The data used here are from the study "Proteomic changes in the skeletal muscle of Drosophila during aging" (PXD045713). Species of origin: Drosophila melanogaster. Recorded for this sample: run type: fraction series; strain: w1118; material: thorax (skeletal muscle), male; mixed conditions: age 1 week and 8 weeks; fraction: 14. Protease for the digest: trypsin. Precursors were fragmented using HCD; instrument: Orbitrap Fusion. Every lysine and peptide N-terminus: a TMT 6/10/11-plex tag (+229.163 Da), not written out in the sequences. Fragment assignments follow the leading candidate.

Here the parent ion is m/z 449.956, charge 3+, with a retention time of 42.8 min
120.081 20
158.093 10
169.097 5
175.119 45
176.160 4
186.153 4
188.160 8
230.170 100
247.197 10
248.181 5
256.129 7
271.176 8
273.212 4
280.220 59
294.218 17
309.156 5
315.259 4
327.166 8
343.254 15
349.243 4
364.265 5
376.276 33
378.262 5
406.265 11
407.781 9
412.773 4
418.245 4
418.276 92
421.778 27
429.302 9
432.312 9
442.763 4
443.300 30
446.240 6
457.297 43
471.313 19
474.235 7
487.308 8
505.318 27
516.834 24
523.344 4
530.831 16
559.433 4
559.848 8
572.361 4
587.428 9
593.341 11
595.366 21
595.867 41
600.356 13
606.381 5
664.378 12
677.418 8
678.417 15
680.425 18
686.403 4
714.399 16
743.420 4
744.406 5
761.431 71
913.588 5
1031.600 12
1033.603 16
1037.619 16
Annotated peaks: 175.119 y(1) +R | 593.341 y(5) | 664.378 y(6) +A | 761.431 y(7) +P | 587.428 b(1) +K | 294.218 b(1)^2+ | 378.262 b(3)^2+ +PA | 421.778 b(4)^2+ +S | 913.588 b(5) +A | 457.297 b(5)^2+ | 530.831 b(6)^2+ +F | 158.093 y(1)-NH3 | 271.176 y(2)-NH3 | 418.245 y(3)-NH3 | 743.420 y(7)-H2O | 744.406 y(7)-NH3 | 412.773 b(4)-H2O^2+ | 559.433 a(1) | 256.129 internal-PAS | 327.166 internal-PASA | 474.235 internal-PASAF | 120.081 immonium F | 230.170 intact tag
ID: KPASAFLR, probability 0.99
Explained intensity: 42% | Bonds covered: 7 of 7 | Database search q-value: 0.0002 | Species: Drosophila melanogaster